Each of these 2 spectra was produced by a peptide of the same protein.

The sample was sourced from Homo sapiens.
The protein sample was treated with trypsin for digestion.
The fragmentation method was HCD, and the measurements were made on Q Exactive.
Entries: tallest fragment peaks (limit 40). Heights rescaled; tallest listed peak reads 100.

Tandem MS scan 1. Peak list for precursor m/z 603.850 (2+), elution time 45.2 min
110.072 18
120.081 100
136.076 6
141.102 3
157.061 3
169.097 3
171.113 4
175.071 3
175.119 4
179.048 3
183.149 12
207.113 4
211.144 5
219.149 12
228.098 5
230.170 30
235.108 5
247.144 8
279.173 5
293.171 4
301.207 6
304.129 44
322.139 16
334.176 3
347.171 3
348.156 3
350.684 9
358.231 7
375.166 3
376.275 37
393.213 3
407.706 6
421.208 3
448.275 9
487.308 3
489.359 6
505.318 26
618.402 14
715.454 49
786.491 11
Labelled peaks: y1 = 376.28, y2 = 505.32, y3 = 618.40, y4 = 715.45, y4 2+ = 358.23, y5 = 786.49, b2 = 175.07, b3 = 322.14, b4 = 421.21, y2-H2O = 487.31, b2-H2O = 157.06, b3-H2O = 304.13, a4 = 393.21, internal AP-CO = 141.10, internal AP = 169.10, internal VA = 171.11, internal PL-CO = 183.15, internal SF-CO = 207.11, internal PL = 211.14, internal FV-CO = 219.15, internal SF = 235.11, internal FV = 247.14, internal SFV = 334.18, immonium F = 120.08, intact tag = 230.17
Candidate: SSFVAPLEK[TMT6plex]
ID confidence: 0.99

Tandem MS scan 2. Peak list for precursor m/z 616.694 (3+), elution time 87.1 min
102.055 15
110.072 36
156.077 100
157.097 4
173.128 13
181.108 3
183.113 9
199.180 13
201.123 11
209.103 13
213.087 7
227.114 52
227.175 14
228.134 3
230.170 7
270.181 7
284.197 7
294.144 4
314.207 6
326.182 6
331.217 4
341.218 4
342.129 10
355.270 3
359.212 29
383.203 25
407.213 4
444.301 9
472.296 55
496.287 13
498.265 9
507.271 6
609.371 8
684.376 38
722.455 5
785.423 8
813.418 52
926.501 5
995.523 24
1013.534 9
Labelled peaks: y1 = 156.08, y2 = 227.11, y3 = 326.18, y4 = 383.20, y5 = 496.29, y6 = 609.37, y7 = 722.46, b1 = 359.21, b2 = 472.30, b4 = 684.38, b5 = 813.42, b6 = 926.50, b7 = 1013.53, y2-H2O = 209.10, b7-H2O = 995.52, a1 = 331.22, a2 = 444.30, a5 = 785.42, internal GV = 157.10, internal IS-CO = 173.13, internal IS-H2O = 183.11, internal IL-CO = 199.18, internal IS = 201.12, internal PD = 213.09, internal IL = 227.18, internal GVA = 228.13, internal LGV = 270.18, internal LLG = 284.20, internal ISI = 314.21, internal LGVA = 341.22, internal PDE = 342.13, immonium E = 102.06, immonium H = 110.07, intact tag = 230.17
Candidate: [TMT6plex]-EIPDEISILLLGVAH
ID confidence: 0.99

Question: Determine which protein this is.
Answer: Pigment epithelium-derived factor (SERPINF1, P36955).

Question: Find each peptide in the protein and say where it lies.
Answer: SSFVAPLEK (152-160), EIPDEISILLLGVAH (198-212).

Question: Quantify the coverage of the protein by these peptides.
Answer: Residues covered: 24; residues in the protein: 418; coverage: 6%.